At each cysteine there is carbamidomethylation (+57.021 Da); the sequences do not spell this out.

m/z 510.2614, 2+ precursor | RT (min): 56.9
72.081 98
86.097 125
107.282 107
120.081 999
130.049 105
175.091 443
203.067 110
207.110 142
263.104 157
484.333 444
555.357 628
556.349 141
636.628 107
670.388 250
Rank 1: DSFDAPVLR (confident)
Calculated mass: 1018.5084 Da | Mass error: -0.1 ppm | Share of listed intensity explained: 73% | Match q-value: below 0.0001 | Protein match: S1 RNA binding domain (SPD_0802, A0A0H2ZMZ1) | Protein's organism: Streptococcus pneumoniae | Order not shown by the fragments: D1-S2, P6-R9
Labelled peaks:
- immonium V, 72.08
- immonium L/I, 86.10
- immonium F, 120.08
- b2, 203.07
- FD internal, 263.10
- y4, 484.33
- y5, 555.36
- y6, 670.39

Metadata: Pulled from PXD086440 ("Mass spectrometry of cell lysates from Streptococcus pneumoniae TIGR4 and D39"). Organisms in this study: Streptococcus pneumoniae TIGR4 and Streptococcus pneumoniae D39. Conditions of this sample: strain: D39; genotype: wild type; material: cell lysate; extract: size-exclusion fractions 4-5, >10 kDa, SDS-PAGE band. Cleavage enzyme: trypsin. Source instrument: Q Exactive HF.